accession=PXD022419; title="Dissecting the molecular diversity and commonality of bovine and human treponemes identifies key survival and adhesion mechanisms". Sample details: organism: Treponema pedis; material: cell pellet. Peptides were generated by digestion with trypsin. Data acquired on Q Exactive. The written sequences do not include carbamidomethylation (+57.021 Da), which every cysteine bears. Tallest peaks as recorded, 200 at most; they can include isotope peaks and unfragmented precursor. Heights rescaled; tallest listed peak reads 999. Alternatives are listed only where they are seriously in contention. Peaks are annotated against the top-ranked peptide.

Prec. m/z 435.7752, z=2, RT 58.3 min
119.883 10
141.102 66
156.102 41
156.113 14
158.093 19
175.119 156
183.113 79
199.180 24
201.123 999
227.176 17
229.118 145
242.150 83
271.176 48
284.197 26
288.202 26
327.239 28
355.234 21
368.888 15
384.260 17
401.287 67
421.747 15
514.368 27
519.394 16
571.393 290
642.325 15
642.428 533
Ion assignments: 175.12 [y1+ +R], 288.20 [y2+ +L], 401.29 [y3+ +I], 514.37 [y4+ +L], 571.39 [y5+ +G], 642.43 [y6+ +A], 229.12 [b2+ +DL], 158.09 [y1-NH3+], 271.18 [y2-NH3+], 384.26 [y3-NH3+], 201.12 [a2+], 199.18 [LI-CO internal], 227.18 [LI internal], 242.15 [LAG internal], 284.20 [GLI internal], 355.23 [LAGL internal]
Match: DLAGLILR - firm
Intensity explained: 89%
Bond coverage: 6 of 7
Protein match: Coenzyme A biosynthesis bifunctional protein CoaBC (dfp, S5ZQL9)
Protein positions: 381-388
Precursor neutral mass: 869.536 Da
Residues whose order the peaks leave open: D1-L2